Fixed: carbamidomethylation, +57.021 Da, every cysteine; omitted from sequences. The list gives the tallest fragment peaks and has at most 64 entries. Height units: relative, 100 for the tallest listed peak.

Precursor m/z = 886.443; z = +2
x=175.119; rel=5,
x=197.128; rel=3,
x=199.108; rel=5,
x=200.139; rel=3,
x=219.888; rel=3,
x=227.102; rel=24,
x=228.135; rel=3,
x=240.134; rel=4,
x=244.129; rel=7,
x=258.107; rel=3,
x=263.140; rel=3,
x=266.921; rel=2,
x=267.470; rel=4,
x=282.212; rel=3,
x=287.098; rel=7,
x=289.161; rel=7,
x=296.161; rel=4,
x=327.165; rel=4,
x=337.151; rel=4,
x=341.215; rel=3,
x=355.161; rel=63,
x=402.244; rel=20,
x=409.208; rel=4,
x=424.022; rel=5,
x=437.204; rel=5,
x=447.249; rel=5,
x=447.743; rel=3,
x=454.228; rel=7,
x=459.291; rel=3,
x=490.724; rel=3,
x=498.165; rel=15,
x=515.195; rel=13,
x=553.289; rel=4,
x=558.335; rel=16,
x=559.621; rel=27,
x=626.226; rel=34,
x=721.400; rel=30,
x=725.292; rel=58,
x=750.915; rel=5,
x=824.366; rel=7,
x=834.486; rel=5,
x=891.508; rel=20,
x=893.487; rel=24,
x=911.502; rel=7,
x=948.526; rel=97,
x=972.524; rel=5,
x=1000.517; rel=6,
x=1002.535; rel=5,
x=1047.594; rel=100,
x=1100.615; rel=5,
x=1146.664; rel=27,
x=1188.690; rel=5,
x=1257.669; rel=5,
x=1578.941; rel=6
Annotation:
y1: 175.119
y2: 289.161
y3: 402.244
y5: 558.335
y6: 721.400
y7: 834.486
y8: 891.508
y9: 948.526
y10: 1047.594
y11: 1146.664
y14^2: 750.915
b4: 498.165
b5: 626.226
b6: 725.292
b7: 824.366
PE-CO internal: 199.108
QV-CO internal: 200.139
PE internal: 227.102
QV internal: 228.135
EQ internal: 258.107
PEQ-H2O internal: 337.151
PEQ internal: 355.161
PEQV internal: 454.228
CPEQ internal: 515.195
What it could be: {"(pyro)-QCPEQVVGGIYGVLNR": 0.99}
Mods: cyclisation to pyroglutamate on the N-terminus
Theoretical neutral mass: 1770.8723 Da
Measured neutral mass: 1770.871 Da

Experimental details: Sample organism: Homo sapiens. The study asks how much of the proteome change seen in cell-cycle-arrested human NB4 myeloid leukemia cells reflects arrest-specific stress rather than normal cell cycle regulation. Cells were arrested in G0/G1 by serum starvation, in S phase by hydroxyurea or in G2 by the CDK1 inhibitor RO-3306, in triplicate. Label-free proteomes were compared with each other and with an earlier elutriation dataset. Frag. method: HCD.